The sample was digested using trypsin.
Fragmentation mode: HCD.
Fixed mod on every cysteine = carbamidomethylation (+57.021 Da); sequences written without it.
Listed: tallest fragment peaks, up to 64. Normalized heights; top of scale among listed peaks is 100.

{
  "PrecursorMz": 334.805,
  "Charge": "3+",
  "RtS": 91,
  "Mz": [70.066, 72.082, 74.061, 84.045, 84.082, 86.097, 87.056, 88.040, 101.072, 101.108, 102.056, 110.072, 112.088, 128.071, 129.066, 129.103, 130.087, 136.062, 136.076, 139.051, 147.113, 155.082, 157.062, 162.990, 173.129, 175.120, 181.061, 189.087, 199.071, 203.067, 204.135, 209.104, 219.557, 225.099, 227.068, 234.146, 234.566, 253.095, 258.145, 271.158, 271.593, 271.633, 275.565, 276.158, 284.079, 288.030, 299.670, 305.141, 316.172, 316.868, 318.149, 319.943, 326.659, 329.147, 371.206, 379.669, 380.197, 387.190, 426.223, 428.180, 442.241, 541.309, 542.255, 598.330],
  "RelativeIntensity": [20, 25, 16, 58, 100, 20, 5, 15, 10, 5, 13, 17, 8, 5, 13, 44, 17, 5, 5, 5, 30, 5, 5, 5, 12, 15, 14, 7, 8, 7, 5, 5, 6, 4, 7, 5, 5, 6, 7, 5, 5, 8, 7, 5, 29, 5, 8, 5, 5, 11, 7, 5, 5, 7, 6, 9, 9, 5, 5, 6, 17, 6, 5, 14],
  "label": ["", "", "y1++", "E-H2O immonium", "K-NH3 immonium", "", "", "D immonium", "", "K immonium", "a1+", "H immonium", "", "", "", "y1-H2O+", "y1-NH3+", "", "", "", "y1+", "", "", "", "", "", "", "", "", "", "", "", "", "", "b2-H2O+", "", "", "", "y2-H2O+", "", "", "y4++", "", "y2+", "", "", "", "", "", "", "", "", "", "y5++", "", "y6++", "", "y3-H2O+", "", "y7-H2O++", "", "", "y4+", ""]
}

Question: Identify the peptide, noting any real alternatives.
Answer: EDTDHEEK (99%)

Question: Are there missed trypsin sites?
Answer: None were missed.